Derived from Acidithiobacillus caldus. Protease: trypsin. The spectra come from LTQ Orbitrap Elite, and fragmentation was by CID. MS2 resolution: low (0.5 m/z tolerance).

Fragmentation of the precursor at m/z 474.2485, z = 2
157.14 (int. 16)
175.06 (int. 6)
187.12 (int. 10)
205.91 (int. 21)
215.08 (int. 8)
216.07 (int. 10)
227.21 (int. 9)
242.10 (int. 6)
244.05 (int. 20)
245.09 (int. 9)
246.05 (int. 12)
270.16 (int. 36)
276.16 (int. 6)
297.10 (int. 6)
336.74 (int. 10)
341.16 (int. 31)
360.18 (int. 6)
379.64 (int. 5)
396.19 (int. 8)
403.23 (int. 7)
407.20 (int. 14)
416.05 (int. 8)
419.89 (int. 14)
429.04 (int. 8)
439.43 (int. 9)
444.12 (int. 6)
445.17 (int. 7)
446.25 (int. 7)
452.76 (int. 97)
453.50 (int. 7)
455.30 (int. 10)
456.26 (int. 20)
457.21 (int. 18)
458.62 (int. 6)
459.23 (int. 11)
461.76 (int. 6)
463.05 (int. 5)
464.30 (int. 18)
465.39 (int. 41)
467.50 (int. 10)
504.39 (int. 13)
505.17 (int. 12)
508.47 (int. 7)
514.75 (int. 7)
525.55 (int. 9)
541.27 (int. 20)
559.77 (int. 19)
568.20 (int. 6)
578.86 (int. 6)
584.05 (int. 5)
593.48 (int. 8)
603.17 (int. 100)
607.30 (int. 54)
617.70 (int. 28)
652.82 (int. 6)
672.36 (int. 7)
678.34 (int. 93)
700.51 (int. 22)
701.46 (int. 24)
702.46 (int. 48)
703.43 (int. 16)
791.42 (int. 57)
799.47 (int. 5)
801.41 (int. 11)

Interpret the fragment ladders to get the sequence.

The neutral mass calculated from the precursor m/z 474.2485 and charge 2+ is 946.482 Da.

From the C-terminus, the y series, with water plus one proton (19.018) as its origin:
y2 276.16: +257.14 = a gap that could be A + W, or E + K/Q, or R + T
y3 407.20: +131.04 = M
y5 607.30: +200.10 = a gap that could be A + E, or C + P, or L/I + S, or T + V
y6 678.34: +71.04 = A
y7 791.42: +113.08 = L/I
Delta mass, final y ion to intact peptide (MH+): 156.07 = a gap that could be R, or G + V

b ladder as read from the N-terminus, with a proton (1.007) as the base:
b? 157.14: +156.13 = a gap that could be R, or G + V
b? 270.16: +113.02 = L/I
b? 341.16: +71.00 = A
b? 541.27: +200.11 = a gap that could be A + E, or C + P, or L/I + S, or T + V
b? 672.36: +131.09 = M
b? 801.41: +129.05 = E
Subtracting water and the last b ion from MH+: 128.07 = K/Q

Partial sequence: <gap 156.13>LA<gap 200.11>ME(K/Q). Each L may be isoleucine.

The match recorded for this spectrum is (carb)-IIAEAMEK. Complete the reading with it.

(carb)-I accounts for the 156.13 gap (calc. 156.090).
EA accounts for the 200.11 gap (calc. 200.080).
Calculated mass 946.479 Da; observed 946.482 Da.

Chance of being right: 0.85
Labelled peaks:
- 276.16: y2
- 407.20: y3
- 607.30: y5
- 678.34: y6
- 791.42: y7
- 396.19: y7++
- 157.14: b1
- 270.16: b2
- 341.16: b3
- 541.27: b5
- 672.36: b6
- 801.41: b7
- 242.10: a2
- 465.39: prec-H2O++